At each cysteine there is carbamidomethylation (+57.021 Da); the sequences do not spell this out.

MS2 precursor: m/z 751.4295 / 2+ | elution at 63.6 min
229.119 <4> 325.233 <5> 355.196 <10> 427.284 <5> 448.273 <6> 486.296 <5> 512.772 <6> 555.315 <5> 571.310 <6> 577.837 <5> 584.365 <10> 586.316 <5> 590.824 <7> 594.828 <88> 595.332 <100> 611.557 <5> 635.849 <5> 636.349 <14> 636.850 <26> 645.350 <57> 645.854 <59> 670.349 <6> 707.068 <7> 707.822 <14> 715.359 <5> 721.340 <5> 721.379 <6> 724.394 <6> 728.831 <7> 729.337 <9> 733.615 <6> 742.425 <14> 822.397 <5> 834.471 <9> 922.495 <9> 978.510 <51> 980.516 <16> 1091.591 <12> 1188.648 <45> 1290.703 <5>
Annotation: 595.332 = y11²⁺+i, 594.828 = y11²⁺, 645.854 = y12²⁺+i, 645.350 = y12²⁺, 978.510 = y9, 1188.648 = y11, 636.349 = y12-H2O²⁺, 742.425 = precursor-H2O²⁺, 1091.591 = y10, 355.196 = int(PLGS), 834.471 = y7, 721.379 = y6, 448.273 = y4, 586.316 = y11-NH3²⁺
Peptide call: VLTPLGSLSWTTVK, 99%
Modifications: none | Theoretical neutral mass: 1500.8552 Da | Precursor error: -7.1 ppm | Share of listed intensity explained: 71% | Backbone bonds with an ion: 7 of 13 | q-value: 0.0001 | Neutral mass: 1500.844 Da | Termini: one end was not made by the enzyme

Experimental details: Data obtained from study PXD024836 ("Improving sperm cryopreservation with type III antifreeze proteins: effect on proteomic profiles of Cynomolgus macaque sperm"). Sample conditions: organism: Macaca fascicularis; material: sperm. Enzyme: trypsin. Instrument = timsTOF Pro.